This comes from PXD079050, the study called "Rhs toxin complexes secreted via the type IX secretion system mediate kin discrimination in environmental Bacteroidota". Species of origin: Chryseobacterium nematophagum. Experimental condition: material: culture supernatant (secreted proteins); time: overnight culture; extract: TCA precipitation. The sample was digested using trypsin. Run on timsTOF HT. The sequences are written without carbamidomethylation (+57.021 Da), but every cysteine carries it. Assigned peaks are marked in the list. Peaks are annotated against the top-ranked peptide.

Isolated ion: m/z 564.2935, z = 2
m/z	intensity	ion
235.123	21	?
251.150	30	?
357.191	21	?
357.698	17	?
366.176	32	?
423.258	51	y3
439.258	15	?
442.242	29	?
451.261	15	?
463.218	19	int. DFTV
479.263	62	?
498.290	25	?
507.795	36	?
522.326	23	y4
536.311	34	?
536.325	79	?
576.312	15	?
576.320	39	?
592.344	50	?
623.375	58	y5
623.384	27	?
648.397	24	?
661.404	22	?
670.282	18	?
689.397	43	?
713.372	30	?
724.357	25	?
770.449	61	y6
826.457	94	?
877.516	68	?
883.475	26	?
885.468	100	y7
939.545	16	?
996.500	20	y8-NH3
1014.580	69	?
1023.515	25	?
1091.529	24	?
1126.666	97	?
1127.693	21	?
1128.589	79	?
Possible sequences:
#1 NQDFTVYIK	99%
Explained intensity: 21%
Bonds covered: 5 of 8
Measured neutral mass: 1126.572 Da
Stretches of unproven order: N1-Q2, Y7-K9